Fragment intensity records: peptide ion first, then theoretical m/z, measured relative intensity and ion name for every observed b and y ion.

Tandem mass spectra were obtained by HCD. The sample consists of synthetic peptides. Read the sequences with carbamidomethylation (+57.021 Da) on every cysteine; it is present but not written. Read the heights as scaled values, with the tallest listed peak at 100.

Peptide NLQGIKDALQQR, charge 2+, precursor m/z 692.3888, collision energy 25
175.119 15.1 <y1>
228.134 30.1 <b2>
303.178 9.5 <y2>
356.193 30.8 <b3>
413.214 41.6 <b4>
429.743 1.8 <y7 2+>
431.236 15.2 <y3>
514.796 15.1 <y9 2+>
526.298 21.8 <b5>
544.320 12.8 <y4>
578.825 100.0 <y10 2+>
615.357 54.9 <y5>
635.367 36.7 <y11 2+>
654.393 3.3 <b6>
730.384 68.7 <y6>
769.420 32.5 <b7>
840.457 7.0 <b8>
858.479 86.6 <y7>
953.541 7.6 <b9>
971.563 16.1 <y8>
1028.585 88.6 <y9>
1081.600 6.6 <b10>
1156.643 32.0 <y10>
1209.659 7.8 <b11>

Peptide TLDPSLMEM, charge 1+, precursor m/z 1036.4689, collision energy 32
150.058 3.3 <y1>
215.139 24.9 <b2>
279.101 22.7 <y2>
330.166 86.1 <b3>
410.141 22.9 <y3>
427.219 11.8 <b4>
514.251 30.1 <b5>
523.225 8.3 <y4>
627.335 73.2 <b6>
707.310 100.0 <y6>
758.375 52.6 <b7>
822.337 7.5 <y7>
887.418 21.8 <b8>

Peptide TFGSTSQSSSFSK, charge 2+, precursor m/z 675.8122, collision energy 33
147.113 5.5 <y1>
234.145 14.6 <y2>
249.123 50.5 <b2>
306.145 19.4 <b3>
381.213 9.8 <y3>
385.688 0.6 <y7 2+>
393.177 3.2 <b4>
429.204 0.9 <y8 2+>
468.245 14.9 <y4>
479.727 0.7 <y9 2+>
494.225 0.5 <b5>
523.243 0.5 <y10 2+>
555.277 15.2 <y5>
625.288 2.7 <y12 2+>
642.309 32.2 <y6>
709.315 0.4 <b7>
770.368 12.1 <y7>
857.400 33.3 <y8>
958.448 25.1 <y9>
1045.480 17.2 <y10>
1102.501 100.0 <y11>
1249.570 2.1 <y12>

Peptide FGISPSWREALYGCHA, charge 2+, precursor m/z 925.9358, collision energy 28
205.097 10.7 <b2>
227.114 100.0 <y2>
318.181 15.7 <b3>
387.145 20.0 <y3>
405.213 15.3 <b4>
444.166 45.0 <y4>
607.229 31.1 <y5>
631.790 2.7 <y10 2+>
720.313 9.7 <y6>
723.833 47.7 <y12 2+>
767.349 43.2 <y13 2+>
775.377 4.5 <b7>
791.350 8.7 <y7>
812.882 3.6 <b14 2+>
823.891 9.0 <y14 2+>
852.402 13.9 <y15 2+>
881.412 27.3 <b15 2+>
920.393 2.7 <y8>
931.478 4.4 <b8>
1060.521 7.5 <b9>
1076.494 7.6 <y9>
1131.558 15.5 <b10>
1244.642 24.0 <b11>
1349.606 8.8 <y11>
1407.706 26.1 <b12>
1446.658 35.3 <y12>
1464.727 22.4 <b13>
1624.758 38.7 <b14>

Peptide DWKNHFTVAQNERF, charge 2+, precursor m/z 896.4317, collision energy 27
322.187 6.3 <y2>
544.251 17.9 <b4>
681.310 17.0 <b5>
681.831 21.2 <y11 2+>
745.879 38.1 <y12 2+>
764.369 33.3 <y6>
813.892 17.5 <b13 2+>
828.379 14.3 <b6>
838.918 100.0 <y13 2+>
863.437 18.1 <y7>
964.485 44.4 <y8>
1111.553 38.2 <y9>
1248.612 32.8 <y10>
1362.655 25.4 <y11>

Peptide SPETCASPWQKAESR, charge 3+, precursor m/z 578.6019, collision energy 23
185.092 23.0 <b2>
262.151 16.4 <y2>
295.666 2.2 <y5 2+>
314.135 21.6 <b3>
391.194 2.7 <y3>
415.182 10.3 <b4>
462.231 11.6 <y4>
501.262 29.2 <y8 2+>
544.778 33.8 <y9 2+>
575.213 4.3 <b5>
580.296 31.0 <y10 2+>
590.326 12.5 <y5>
646.250 2.1 <b6>
660.312 55.4 <y11 2+>
710.836 100.0 <y12 2+>
718.384 5.8 <y6>
733.282 6.1 <b7>
736.827 7.6 <b13 2+>
775.357 68.1 <y13 2+>
823.883 2.0 <y14 2+>
1001.516 5.4 <y8>

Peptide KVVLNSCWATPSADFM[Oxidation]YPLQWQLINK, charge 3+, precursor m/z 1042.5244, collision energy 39
147.113 24.9 <y1>
228.171 15.6 <b2>
261.156 100.0 <y2>
327.239 18.6 <b3>
374.240 31.9 <y3>
440.323 14.0 <b4>
487.324 32.1 <y4>
615.382 15.5 <y5>
641.398 6.5 <b6>
801.462 31.3 <y6>
987.508 17.2 <b8>
1042.604 24.5 <y8>
1058.545 12.5 <b9>
1139.657 28.5 <y9>
1159.593 25.2 <b10>

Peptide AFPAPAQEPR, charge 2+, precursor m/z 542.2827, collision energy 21
219.113 5.0 <b2>
272.172 1.2 <y2>
316.166 2.1 <b3>
349.185 7.5 <y6 2+>
384.704 0.5 <y7 2+>
387.203 3.3 <b4>
401.214 0.2 <y3>
433.230 100.0 <y8 2+>
506.764 1.2 <y9 2+>
529.273 0.2 <y4>
555.293 0.1 <b6>
600.310 0.2 <y5>
683.351 0.1 <b7>
697.363 13.8 <y6>
768.400 1.6 <y7>
812.394 0.2 <b8>
865.453 12.1 <y8>